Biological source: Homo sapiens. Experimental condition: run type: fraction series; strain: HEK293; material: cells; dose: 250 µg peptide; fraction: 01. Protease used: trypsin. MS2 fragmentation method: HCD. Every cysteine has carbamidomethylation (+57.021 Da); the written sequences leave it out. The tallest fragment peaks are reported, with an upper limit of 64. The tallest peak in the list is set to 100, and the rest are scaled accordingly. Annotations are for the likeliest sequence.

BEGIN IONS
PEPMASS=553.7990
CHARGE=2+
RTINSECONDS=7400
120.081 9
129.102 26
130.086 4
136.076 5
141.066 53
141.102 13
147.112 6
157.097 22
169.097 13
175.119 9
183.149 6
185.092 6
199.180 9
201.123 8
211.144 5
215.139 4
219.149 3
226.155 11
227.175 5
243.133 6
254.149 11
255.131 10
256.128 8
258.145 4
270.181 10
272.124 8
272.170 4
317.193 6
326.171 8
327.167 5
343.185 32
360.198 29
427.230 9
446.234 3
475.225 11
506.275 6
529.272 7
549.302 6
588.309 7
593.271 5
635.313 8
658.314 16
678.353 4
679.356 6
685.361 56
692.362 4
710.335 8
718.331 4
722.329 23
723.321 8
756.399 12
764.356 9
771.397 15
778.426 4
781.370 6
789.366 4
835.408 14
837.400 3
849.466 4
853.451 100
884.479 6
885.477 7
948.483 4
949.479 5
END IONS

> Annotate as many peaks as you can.
175.119  y1 +R
360.198  y3 +GQ
475.225  y4 +D
588.309  y5 +L
685.361  y6 +P
343.185  y6^2
756.399  y7 +A
853.451  y8 +P
427.230  y8^2
141.066  b1 +[+43.0058]-P
254.149  b2 +L
226.155  a2
141.102  int(PA-28)
169.097  int(PA)
183.149  int(LP-28)
211.144  int(LP)
326.171  int(PLD)

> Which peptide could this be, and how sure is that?
1. [+43.0058]-PLPAPLDGQR [0.99]

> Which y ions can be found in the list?
y1, y3, y4, y5, y6, y7 and y8.

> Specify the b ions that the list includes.
b1 and b2.

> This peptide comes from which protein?
U4/U6 small nuclear ribonucleoprotein Prp31 (PRPF31, Q8WWY3), residues 342 to 351.